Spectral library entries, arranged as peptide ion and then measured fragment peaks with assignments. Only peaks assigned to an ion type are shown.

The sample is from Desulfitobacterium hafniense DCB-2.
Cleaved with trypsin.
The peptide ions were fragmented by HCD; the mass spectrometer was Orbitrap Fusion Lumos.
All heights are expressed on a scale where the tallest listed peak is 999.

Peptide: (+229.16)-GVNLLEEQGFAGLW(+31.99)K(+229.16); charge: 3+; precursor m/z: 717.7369
102.055 [94](imm. E) 120.081 [463](imm. F)
177.103 [64](internal-GF-CO) 186.088 [71](internal-QG)
205.098 [85](internal-GF) 230.171 [467](tag ion)
240.099 [162](internal-EQ-H2O) 241.083 [126](internal-EE-H2O)
258.109 [90](internal-EQ) 259.094 [87](internal-EE)
376.277 [460](y1) 386.262 [92](b2)
500.305 [557](b3) 577.320 [191](y2-NH3)
585.394 [241](a4) 594.347 [511](y2)
613.389 [999](b4) 707.432 [127](y3)
726.474 [590](b5) 764.453 [684](y4)
827.523 [85](a6) 835.490 [396](y5)
855.516 [603](b6) 956.563 [100](a7)
982.560 [93](y6) 984.559 [238](b7)
1039.581 [140](y7) 1112.620 [103](b8)
1169.641 [140](b9)
Chance of being right: 90%

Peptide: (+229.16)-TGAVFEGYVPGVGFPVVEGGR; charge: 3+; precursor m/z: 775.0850
102.055 [64](imm. E) 120.081 [202](imm. F)
136.076 [776](imm. Y) 155.082 [355](internal-PG)
169.134 [72](internal-VP-CO) 175.120 [80](y1)
197.129 [136](internal-VP) 230.171 [155](tag ion)
254.151 [121](internal-VPG) 277.119 [106](internal-FE)
289.163 [195](y3) 296.198 [72](internal-PVV)
311.173 [94](internal-PGVG) 331.219 [67](b1)
334.142 [60](internal-FEG) 388.241 [61](b2)
458.240 [82](internal-PGVGF) 459.279 [328](b3)
517.275 [72](y5) 530.352 [123](a4)
558.348 [627](b4) 677.421 [74](a5)
705.417 [357](b5) 713.397 [504](y7)
834.459 [264](b6) 860.466 [74](y8)
891.481 [991](b7) 917.488 [346](y9)
1026.550 [348](a8) 1054.545 [459](b8)
1073.578 [152](y11) 1125.618 [59](a9)
1153.613 [151](b9) 1170.630 [999](y12)
Chance of being right: 99%

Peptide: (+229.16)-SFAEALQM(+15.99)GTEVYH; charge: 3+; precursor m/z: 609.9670
101.071 [45](imm. Q) 102.055 [40](imm. E)
110.072 [128](imm. H) 136.076 [35](imm. Y)
156.078 [440](y1) 205.065 [31](internal-M(+15.99)G)
230.171 [58](tag ion) 242.151 [28](internal-LQ)
270.110 [55](internal-GTE-H2O) 288.121 [40](internal-GTE)
301.131 [76](y2-H2O) 317.204 [76](b1)
319.142 [267](y2) 387.190 [29](internal-GTEV)
418.211 [54](y3) 436.278 [48](a2)
464.274 [183](b2) 507.316 [59](a3)
535.311 [304](b3) 547.254 [28](y4)
636.359 [155](a4) 664.354 [999](b4)
705.324 [78](y6) 707.397 [116](a5)
735.391 [797](b5) 788.361 [42](y7-CH4SO)
820.481 [37](a6) 848.476 [138](b6)
852.360 [32](y7) 976.535 [31](b7)
Chance of being right: 99%